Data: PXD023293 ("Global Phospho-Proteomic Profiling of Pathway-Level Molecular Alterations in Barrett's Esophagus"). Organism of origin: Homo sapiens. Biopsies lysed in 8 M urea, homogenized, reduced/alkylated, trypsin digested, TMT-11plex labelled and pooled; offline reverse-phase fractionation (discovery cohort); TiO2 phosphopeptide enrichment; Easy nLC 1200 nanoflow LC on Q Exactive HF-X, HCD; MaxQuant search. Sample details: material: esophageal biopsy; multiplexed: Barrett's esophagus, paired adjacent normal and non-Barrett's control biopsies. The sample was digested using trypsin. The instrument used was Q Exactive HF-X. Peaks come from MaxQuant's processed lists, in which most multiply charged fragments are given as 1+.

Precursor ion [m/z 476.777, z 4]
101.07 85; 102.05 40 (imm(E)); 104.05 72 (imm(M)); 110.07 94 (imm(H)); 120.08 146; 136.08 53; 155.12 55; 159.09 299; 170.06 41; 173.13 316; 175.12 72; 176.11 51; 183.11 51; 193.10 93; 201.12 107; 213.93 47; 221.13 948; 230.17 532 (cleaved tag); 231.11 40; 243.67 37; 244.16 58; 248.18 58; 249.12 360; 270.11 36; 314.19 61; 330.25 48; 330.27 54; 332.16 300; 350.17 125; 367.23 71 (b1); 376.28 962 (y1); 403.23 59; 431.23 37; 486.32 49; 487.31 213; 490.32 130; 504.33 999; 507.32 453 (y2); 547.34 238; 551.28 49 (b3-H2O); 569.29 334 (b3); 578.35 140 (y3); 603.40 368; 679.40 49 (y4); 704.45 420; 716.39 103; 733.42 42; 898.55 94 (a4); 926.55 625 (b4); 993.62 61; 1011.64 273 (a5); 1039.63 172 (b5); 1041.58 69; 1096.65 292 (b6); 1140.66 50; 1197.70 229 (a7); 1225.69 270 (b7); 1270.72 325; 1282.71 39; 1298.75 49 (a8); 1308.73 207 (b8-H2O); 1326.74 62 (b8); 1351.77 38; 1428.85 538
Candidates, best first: {"[TMT6plex]-HSDK[TMT6plex]IGETAMK[TMT6plex]": 0.99}
Bond coverage: 9 of 10; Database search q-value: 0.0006; Order not shown by the fragments: S2-D3